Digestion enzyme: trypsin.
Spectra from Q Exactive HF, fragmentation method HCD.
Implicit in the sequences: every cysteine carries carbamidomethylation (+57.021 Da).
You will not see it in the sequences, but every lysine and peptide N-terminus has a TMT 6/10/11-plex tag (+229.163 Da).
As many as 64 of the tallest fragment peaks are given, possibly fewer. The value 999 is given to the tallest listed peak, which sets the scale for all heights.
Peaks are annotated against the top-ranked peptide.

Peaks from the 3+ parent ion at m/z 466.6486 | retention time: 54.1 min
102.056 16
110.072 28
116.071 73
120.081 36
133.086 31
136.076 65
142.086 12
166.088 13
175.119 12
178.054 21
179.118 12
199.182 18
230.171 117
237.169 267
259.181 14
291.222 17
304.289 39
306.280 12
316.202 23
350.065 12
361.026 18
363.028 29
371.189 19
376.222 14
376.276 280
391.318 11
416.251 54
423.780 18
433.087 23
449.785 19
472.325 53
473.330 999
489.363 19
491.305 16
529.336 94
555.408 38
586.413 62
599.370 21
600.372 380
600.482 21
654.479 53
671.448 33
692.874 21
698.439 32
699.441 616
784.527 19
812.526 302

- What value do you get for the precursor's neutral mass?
  Neutral mass = 3 × (m/z − 1.00728) = 1396.924 Da.

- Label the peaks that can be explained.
  376.28 y1 +K
473.33 y2 +P
237.17 y2++
586.41 y3 +L
416.25 b1 +W
529.34 b2 +L
600.37 b3 +A
699.44 b4 +V
812.53 b5 +L
671.45 a4
784.53 a5
230.17 tag ion

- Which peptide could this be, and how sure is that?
  WLAVLLPK
Posterior probability: 99%